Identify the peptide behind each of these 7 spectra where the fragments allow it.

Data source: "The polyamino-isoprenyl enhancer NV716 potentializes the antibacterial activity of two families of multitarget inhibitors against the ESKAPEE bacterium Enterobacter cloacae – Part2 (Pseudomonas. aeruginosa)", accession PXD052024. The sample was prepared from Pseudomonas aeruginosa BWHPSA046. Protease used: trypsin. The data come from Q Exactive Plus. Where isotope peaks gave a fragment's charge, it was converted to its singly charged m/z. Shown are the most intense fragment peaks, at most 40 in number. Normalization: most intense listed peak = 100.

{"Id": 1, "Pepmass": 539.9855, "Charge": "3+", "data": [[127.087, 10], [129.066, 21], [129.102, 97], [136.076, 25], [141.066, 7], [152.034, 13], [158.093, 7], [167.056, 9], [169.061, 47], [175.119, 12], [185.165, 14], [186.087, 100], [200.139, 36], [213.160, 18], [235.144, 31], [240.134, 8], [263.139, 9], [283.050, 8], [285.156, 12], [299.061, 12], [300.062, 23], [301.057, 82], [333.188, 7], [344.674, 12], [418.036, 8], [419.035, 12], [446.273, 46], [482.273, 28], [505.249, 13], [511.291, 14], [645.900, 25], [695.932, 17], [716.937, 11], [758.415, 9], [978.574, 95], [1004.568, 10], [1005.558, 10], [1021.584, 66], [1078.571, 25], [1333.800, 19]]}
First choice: GQVLAKPGTIK[Carbamyl]PHTK - very weak
Matched peaks: y(1)-H2O (129.10), a(2) (158.09), b(2)-NH3 (169.06), b(2) (186.09), b(3) (285.16), y(4) (482.27), y(9)²⁺ (511.29), y(13)²⁺ (716.94), y(9) (1021.58), y(12) (1333.80)

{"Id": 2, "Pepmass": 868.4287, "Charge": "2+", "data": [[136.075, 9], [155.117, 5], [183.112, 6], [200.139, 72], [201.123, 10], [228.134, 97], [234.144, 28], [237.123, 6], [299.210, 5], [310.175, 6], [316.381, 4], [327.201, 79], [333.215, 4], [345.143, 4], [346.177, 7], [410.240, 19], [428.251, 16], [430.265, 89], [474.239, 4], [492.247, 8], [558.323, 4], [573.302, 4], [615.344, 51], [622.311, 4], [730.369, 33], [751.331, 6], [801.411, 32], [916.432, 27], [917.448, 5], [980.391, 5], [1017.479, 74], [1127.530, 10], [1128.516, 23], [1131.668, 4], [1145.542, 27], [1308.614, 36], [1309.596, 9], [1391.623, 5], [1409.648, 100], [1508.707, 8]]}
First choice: NLVTYQTDAN[Deamidated]GQPVSK - very strong
Mods: deamidation on N10
Source protein: Succinate--CoA ligase [ADP-forming] subunit beta (sucC, P53593)
Matched peaks: Imm-Y (136.08), internal-VT-H2O (183.11), a(2) (200.14), internal-VT (201.12), b(2) (228.13), y(2) (234.14), a(3) (299.21), b(3)-NH3 (310.18), b(3) (327.20), y(3) (333.22), b(4)-H2O (410.24), b(4) (428.25), y(4) (430.27), internal-VTYQ (492.25), y(5) (558.32), b(5)-H2O (573.30), y(6) (615.34), y(7) (730.37), y(8) (801.41), y(9) (916.43), y(10) (1017.48), y(11)-H2O (1127.53), y(11)-NH3 (1128.52), y(11) (1145.54), y(12) (1308.61), y(13)-H2O (1391.62), y(13) (1409.65), y(14) (1508.71)

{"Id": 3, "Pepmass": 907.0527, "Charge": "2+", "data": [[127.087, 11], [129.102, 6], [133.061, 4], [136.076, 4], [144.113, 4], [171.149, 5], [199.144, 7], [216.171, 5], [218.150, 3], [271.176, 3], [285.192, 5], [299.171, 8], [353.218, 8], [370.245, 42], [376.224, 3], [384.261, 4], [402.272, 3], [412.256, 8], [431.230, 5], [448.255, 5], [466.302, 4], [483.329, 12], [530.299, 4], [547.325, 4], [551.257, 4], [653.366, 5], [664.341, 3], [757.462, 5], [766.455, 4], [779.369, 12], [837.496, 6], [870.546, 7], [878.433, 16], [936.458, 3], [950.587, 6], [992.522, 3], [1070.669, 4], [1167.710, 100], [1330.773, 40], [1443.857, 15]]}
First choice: VVK[Carbamyl]LYPSILNQIAIAK - strong
Mods: carbamylation on K3
Matched peaks: y(1)-H2O (129.10), Imm-Y (136.08), a(2) (171.15), b(2) (199.14), y(2) (218.15), internal-VK[Carbamyl] (271.18), internal-K[Carbamyl]L (285.19), b(3)-NH3 (353.22), b(3) (370.25), y(4)-H2O (384.26), y(4) (402.27), internal-K[Carbamyl]LY (448.26), b(4)-NH3 (466.30), b(4) (483.33), internal-VK[Carbamyl]LY (547.33), internal-PSILNQ (653.37), y(7) (757.46), y(8) (870.55), y(11) (1167.71), y(12) (1330.77), y(13) (1443.86)

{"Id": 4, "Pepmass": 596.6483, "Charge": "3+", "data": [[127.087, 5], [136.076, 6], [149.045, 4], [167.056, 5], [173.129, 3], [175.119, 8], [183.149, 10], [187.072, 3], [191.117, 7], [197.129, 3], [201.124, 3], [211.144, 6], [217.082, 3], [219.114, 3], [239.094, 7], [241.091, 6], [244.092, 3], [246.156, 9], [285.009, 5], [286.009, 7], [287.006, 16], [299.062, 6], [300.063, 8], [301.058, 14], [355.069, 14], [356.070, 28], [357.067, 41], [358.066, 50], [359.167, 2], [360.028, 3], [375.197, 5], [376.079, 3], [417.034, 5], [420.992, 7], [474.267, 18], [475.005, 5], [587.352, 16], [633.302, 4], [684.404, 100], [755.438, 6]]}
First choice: AFNEK[Carbamyl]LTDAAPLVEAR - moderate / [Carbamyl]-AFNEKLTDAAPLVEAR - very weak
Source protein: Elongation factor Ts (tsf, O82851)
Matched peaks (top candidate): y(1) (175.12), a(2) (191.12), b(2) (219.11), y(2) (246.16), y(3) (375.20), y(4) (474.27), y(5) (587.35), b(5) (633.30), y(6) (684.40), y(7) (755.44)

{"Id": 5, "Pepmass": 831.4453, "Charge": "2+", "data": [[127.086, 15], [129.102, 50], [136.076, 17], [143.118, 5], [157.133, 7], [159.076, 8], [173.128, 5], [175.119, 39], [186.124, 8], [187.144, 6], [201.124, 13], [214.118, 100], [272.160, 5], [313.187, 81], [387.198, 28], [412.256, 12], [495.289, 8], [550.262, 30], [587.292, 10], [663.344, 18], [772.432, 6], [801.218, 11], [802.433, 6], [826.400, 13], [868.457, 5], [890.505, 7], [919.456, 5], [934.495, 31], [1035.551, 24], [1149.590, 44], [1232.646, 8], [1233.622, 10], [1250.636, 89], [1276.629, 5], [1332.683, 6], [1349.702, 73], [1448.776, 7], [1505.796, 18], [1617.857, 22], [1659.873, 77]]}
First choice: [Carbamidomethyl]-VGVVTNTGTIIYPDR - strong
Mods: carbamidomethylation on the N-terminus
Source protein: Phosphomannomutase/phosphoglucomutase (algC, P26276)
Matched peaks: a(1) (129.10), Imm-Y (136.08), internal-TG (159.08), internal-VT-CO (173.13), y(1) (175.12), a(2) (186.12), internal-VT (201.12), b(2) (214.12), internal-GTI (272.16), b(3) (313.19), y(3) (387.20), b(4) (412.26), b(5)-H2O (495.29), y(4) (550.26), y(5) (663.34), b(9)-H2O (868.46), y(8) (934.50), y(9) (1035.55), y(10) (1149.59), y(11) (1250.64), y(12)-NH3 (1332.68), y(12) (1349.70), y(13) (1448.78), y(14) (1505.80)

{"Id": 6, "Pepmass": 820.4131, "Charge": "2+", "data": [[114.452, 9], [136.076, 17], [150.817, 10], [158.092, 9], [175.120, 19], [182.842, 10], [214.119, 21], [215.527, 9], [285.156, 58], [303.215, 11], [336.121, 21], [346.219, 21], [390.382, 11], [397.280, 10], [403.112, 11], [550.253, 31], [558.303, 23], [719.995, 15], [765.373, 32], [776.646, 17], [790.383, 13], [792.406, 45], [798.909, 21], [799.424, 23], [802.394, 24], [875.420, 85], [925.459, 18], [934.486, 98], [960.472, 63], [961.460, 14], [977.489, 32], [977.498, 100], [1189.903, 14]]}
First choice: IYGDTIPGHQPDK[Carbamyl]R - weak
Matched peaks: Imm-Y (136.08), y(1)-NH3 (158.09), y(1) (175.12), internal-YGD (336.12), y(2) (346.22), b(5) (550.25), y(4) (558.30), y(8)-NH3 (960.47), y(8) (977.49)

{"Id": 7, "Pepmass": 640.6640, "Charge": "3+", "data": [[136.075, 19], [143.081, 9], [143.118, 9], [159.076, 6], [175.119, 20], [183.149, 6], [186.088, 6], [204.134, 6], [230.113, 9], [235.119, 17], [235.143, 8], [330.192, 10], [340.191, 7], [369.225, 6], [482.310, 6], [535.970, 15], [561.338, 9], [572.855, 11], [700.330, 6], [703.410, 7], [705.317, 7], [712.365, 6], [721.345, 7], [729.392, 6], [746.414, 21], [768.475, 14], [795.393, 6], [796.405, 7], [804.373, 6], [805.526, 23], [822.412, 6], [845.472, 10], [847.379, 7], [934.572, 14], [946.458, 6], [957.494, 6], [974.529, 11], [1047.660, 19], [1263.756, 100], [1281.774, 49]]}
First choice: AASPTSANFVEVGQSVK[Succinyl]K - very weak / AASPTSANFVEVGQSVKK[Succinyl] - very weak
Matched peaks (top candidate): b(2) (143.08), b(3) (230.11), b(8) (700.33), y(6)-NH3 (729.39), y(6) (746.41), y(7) (845.47), b(9) (847.38), b(10) (946.46), y(8)-NH3 (957.49), y(8) (974.53)